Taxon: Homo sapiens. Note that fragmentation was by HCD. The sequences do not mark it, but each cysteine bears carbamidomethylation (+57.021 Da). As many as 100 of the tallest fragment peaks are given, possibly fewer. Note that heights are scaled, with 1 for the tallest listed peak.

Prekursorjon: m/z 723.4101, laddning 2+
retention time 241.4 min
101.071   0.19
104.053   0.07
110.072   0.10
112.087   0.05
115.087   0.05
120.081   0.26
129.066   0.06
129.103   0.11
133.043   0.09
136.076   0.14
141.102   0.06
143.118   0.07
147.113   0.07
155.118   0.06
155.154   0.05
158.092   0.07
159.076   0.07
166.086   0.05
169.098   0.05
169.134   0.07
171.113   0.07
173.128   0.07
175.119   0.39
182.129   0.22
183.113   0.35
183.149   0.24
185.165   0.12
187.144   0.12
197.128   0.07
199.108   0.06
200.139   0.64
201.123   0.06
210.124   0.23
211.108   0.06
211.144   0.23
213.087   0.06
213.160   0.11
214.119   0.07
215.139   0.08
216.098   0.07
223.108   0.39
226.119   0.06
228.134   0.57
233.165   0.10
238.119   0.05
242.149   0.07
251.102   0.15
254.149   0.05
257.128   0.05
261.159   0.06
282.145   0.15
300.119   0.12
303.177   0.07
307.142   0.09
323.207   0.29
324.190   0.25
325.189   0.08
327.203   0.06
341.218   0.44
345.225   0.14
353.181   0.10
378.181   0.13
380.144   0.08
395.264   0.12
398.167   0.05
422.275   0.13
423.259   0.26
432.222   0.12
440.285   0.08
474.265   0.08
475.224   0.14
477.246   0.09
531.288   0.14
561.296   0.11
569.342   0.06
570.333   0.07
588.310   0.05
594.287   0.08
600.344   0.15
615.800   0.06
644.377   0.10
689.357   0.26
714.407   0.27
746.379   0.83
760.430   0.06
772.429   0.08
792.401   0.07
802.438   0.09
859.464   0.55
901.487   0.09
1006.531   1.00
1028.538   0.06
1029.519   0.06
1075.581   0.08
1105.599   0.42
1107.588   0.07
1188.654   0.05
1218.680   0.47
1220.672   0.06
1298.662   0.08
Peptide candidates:
1. QVLVFLGQSEGLR (99%)
PTMs: none
Formula: C65H108N18O19
Precursor error: +1.3 ppm
Share of listed intensity explained: 58%
Cleavages seen: 10 of 12
Protein match: Integrin alpha-IIb (ITGA2B, P08514)
Residues whose order the peaks leave open: Q1-V2, G11-L12
Fragment matches: 101.071 a1 | 112.087 imm(R-17) | 120.081 imm(F) | 143.118 int(LG-28) | 158.092 y1-17 | 171.113 int(LG) | 175.119 y1 | 185.165 int(VL-28) | 200.139 a2 | 210.124 b2-18 | 211.108 b2-17 | 213.160 int(VL) | 216.098 int(QS) | 228.134 b2 | 233.165 int(FL-28) | 261.159 int(FL) | 323.207 b3-18 | 324.190 b3-17 | 341.218 b3 | 345.225 y3 | 422.275 b4-18 | 423.259 b4-17 | 440.285 b4 | 474.265 y4 | 561.296 y5 | 569.342 b5-18 | 570.333 b5-17 | 689.357 y6 | 714.407 p-18^2 | 746.379 y7 | 859.464 y8 | 1006.531 y9 | 1105.599 y10 | 1218.680 y11